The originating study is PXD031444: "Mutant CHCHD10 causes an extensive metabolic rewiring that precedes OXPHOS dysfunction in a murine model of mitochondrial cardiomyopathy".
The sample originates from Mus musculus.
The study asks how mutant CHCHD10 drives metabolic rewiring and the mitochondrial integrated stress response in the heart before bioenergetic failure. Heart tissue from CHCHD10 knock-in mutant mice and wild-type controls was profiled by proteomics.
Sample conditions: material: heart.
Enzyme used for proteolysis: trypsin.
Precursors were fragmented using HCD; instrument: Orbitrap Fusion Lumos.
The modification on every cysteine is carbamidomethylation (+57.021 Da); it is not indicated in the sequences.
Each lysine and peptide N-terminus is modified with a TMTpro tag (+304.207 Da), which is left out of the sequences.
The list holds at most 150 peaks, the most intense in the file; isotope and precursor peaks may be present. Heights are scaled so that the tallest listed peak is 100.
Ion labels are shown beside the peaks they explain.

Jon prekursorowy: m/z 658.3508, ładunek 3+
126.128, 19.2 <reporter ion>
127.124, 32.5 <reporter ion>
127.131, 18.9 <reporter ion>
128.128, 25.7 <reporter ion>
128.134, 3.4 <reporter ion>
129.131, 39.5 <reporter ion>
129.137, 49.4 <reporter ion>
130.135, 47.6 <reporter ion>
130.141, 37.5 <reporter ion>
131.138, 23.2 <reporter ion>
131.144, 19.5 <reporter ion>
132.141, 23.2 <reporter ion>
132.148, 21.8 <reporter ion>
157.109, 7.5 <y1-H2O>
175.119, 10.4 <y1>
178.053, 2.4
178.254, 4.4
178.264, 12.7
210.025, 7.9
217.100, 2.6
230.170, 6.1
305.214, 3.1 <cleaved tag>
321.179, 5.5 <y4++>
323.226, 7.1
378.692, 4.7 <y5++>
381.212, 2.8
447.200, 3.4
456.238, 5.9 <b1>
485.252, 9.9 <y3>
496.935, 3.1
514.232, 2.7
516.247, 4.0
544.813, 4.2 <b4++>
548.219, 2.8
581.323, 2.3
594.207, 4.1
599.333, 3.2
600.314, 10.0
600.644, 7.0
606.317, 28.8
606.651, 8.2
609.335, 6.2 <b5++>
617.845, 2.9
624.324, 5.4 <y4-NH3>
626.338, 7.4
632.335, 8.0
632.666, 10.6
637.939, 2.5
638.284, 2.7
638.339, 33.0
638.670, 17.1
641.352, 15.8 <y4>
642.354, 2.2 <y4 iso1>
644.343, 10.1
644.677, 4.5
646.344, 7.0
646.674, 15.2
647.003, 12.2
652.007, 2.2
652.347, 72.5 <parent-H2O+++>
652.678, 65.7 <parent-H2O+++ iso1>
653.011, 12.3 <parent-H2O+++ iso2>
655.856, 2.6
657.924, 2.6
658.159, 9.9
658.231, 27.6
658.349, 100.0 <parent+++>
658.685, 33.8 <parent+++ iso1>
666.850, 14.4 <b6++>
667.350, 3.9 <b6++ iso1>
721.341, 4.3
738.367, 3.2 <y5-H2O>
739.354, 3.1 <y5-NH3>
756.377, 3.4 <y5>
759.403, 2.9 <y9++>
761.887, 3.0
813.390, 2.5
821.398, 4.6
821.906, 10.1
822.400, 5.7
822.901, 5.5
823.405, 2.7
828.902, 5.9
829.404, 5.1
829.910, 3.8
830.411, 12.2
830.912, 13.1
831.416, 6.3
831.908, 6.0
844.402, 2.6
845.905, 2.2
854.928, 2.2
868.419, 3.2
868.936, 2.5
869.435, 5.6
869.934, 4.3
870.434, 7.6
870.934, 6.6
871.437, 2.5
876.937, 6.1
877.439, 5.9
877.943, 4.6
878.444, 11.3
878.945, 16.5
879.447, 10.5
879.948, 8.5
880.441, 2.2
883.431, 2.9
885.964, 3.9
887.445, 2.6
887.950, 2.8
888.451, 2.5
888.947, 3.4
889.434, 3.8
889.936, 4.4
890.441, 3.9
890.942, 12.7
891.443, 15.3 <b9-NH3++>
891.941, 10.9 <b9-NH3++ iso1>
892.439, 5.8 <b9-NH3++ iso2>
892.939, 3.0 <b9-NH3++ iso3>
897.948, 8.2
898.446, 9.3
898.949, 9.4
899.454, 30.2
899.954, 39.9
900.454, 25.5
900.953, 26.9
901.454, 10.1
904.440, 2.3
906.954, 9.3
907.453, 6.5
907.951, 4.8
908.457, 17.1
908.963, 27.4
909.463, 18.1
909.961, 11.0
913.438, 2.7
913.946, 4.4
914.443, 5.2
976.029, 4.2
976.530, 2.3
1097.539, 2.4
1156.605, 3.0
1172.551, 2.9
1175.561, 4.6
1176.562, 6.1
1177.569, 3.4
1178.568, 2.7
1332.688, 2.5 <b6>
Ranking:
* EKAEEDRYFR + a sodium ion in place of a proton (+21.982 Da) (site open) (90%)
Protein: ATPase inhibitor, mitochondrial (Atp5if1, O35143); Taxon: Mus musculus; Neutral mass: 1972.031 Da